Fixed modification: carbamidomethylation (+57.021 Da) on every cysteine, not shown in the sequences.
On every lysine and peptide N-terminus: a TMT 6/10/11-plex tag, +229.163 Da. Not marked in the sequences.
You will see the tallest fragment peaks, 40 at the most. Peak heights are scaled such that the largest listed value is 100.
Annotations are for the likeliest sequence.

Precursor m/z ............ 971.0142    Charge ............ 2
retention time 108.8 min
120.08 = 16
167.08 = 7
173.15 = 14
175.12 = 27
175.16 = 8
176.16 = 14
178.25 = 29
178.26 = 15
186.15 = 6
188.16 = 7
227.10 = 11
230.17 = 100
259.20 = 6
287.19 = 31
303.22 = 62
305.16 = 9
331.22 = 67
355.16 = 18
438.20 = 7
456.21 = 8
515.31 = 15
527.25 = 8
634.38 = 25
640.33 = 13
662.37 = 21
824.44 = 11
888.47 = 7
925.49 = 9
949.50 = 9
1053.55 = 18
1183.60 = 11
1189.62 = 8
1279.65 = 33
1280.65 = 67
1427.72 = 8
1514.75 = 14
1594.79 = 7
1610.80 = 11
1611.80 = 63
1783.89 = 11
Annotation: imm. F at 120.08, y1 at 175.12, cleaved tag at 230.17, a1 at 303.22, y2-NH3 at 305.16, b1 at 331.22, int PEQ at 355.16, int PEQT at 456.21, b3 at 515.31, int PEQTA at 527.25, a4 at 634.38, y5 at 640.33, b4 at 662.37, y7 at 824.44, b6 at 888.47, y8 at 925.49, y9 at 1053.55, y11 at 1279.65, y14 at 1610.80
Possible sequences:
1) TPSFPEQTAIGNFFR, 0.99
Modified residues: only the fixed ones; Chemical formula: C87[13C]4H134N21[15N]O25; Precursor error: +7.4 ppm; Backbone bonds with an ion: 8 of 14; Order taken from the database: P2-S3, P5-E6, A9-I10, G11-F14

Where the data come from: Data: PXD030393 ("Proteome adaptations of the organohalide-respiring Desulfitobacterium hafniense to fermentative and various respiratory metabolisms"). Derived from Desulfitobacterium hafniense DCB-2. Sample details: strain: DCB-2; material: cells; extract: OFF-Gel peptide fraction; fraction: 07. Peptides were produced with trypsin as the protease. The peptide ions were fragmented by HCD; the mass spectrometer was Orbitrap Fusion Lumos.